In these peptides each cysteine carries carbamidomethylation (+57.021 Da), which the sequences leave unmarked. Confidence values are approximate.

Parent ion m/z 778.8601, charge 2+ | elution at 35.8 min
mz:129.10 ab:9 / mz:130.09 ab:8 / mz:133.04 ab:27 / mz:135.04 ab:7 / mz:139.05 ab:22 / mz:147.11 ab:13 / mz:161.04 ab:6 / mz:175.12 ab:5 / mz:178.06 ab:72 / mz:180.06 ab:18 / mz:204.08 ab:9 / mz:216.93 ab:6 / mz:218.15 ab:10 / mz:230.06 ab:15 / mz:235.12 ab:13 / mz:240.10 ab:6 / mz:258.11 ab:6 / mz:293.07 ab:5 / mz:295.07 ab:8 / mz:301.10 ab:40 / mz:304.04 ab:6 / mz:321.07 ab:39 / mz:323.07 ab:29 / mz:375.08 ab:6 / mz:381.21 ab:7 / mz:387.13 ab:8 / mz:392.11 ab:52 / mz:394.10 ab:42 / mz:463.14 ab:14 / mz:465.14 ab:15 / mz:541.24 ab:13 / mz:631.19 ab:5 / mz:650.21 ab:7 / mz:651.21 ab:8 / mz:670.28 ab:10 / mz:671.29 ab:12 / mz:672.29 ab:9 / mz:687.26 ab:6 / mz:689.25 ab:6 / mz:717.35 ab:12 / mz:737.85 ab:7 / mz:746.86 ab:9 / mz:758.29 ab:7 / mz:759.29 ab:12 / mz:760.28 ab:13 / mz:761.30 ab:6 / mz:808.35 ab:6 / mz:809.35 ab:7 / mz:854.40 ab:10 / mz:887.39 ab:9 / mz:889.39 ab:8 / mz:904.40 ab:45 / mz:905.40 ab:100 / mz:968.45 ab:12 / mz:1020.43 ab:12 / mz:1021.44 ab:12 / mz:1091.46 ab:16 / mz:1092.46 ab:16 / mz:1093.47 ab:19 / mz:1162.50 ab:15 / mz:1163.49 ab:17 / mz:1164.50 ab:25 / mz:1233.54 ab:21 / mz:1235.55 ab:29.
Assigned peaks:
* 175.12 = y_1
* 240.10 = b_2-H2O
* 258.11 = b_2
* 387.13 = b_3-H2O
* 717.35 = y_6
* 746.86 = p-CH4SO^2
* 854.40 = y_7
* 968.45 = y_8
Match: EQM(ox)ALNHGEEQVR - highly likely
Elemental formula: C62H101N21O24S; Precursor error: +0.5 ppm; Explained intensity: 7%; From protein: Bisphosphoglycerate mutase (BPGM, P07738); Residues: 101-113; Protein's organism: Homo sapiens; Order not fixed by the main ion series: E1-Q2, M3-L5, G8-V12

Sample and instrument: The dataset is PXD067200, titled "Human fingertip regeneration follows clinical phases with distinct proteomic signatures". Sample origin: Homo sapiens. Recorded for this sample: material: wound fluid; clinical group: fingertip amputation wound; treatment: silicone finger cap. Cleaved with trypsin. The measurements were made on Q Exactive HF.